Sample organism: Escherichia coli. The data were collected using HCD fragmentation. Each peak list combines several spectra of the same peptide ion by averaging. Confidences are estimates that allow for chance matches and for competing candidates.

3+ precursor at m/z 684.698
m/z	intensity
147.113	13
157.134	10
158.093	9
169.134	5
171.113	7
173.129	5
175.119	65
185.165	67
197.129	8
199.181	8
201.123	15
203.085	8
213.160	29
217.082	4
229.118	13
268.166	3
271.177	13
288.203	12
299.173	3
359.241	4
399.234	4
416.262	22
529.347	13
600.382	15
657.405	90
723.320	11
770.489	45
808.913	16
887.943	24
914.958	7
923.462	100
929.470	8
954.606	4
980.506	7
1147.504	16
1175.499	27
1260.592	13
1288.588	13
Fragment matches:
mz,ion
158.093,y1-NH3
171.113,internal IG
175.119,y1
185.165,a2
213.160,b2
271.177,y2-NH3
288.203,y2
299.173,internal GAIG
359.241,y3
399.234,y4-NH3
416.262,y4
529.347,y5
600.382,y6
657.405,y7
770.489,y8
954.606,y10
Peptide candidates:
  VIAGTGSDM(+15.99)YSAIIGAIGALR, secure, 99%
Elemental formula: C89H150N24O29S | Intensity explained: 54% | From protein: 2-methylcitrate synthase (prpC, P31660) | Species: Escherichia coli | Residues the ladder does not order: V1-I2, A3-S11, A12-I13